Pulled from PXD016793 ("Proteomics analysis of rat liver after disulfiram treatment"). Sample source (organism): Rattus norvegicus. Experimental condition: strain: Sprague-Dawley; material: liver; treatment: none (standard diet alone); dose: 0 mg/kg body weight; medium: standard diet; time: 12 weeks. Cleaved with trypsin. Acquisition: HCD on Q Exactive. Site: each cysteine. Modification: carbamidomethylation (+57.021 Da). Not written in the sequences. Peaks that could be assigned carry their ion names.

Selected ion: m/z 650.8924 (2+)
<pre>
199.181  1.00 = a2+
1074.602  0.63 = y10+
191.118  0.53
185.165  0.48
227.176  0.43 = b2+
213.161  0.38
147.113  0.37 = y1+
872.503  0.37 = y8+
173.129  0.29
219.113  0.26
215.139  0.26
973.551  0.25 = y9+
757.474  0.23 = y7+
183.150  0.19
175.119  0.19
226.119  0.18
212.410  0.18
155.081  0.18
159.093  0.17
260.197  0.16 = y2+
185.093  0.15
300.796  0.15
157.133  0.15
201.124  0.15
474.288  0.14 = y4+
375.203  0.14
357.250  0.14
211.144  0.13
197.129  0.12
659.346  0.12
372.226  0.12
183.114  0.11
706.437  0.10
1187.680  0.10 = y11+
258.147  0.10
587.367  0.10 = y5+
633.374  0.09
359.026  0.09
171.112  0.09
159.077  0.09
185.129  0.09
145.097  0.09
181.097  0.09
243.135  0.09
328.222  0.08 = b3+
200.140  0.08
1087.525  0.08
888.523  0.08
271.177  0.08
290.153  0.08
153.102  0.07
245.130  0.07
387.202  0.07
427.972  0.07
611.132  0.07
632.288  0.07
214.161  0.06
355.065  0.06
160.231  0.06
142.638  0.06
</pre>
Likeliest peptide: ILTTDGLIDVIK
Conf.: 99%
Runners-up: none
Modifications: none
Formula: C59H105N13O19
Calculated monoisotopic mass: 1299.7650 Da
Bonds covered: 9 of 11
Protein's organism: Rattus norvegicus
Measured neutral mass: 1299.770 Da